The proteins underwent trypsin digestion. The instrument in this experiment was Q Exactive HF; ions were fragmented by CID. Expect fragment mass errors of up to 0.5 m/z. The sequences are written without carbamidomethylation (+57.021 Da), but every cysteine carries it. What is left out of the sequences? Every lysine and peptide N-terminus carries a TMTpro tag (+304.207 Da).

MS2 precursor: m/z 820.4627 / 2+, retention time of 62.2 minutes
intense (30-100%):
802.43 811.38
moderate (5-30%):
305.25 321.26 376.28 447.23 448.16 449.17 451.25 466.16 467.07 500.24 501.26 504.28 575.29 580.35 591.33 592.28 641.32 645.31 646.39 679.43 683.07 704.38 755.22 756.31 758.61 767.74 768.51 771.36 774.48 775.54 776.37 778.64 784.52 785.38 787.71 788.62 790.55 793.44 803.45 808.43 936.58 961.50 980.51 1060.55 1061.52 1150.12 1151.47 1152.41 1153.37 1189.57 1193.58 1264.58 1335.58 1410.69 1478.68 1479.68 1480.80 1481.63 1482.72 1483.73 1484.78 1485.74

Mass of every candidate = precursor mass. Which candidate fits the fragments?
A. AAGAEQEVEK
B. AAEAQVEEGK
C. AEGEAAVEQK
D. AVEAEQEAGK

A
Tally of matched b and y ions: 15 for A, 7 for B, 5 for C and 5 for D.

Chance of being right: 99%
Fragment matches: 451.25 (y1) | 580.35 (y2) | 679.43 (y3) | 808.43 (y4) | 936.58 (y5) | 1193.58 (y8) | 1264.58 (y9) | 376.28 (b1) | 447.23 (b2) | 504.28 (b3) | 575.29 (b4) | 704.38 (b5) | 961.50 (b7) | 1060.55 (b8) | 1189.57 (b9) | 790.55 (y4-H2O) | 811.38 (parent-H2O 2+) | 1061.52 (b8 isotope)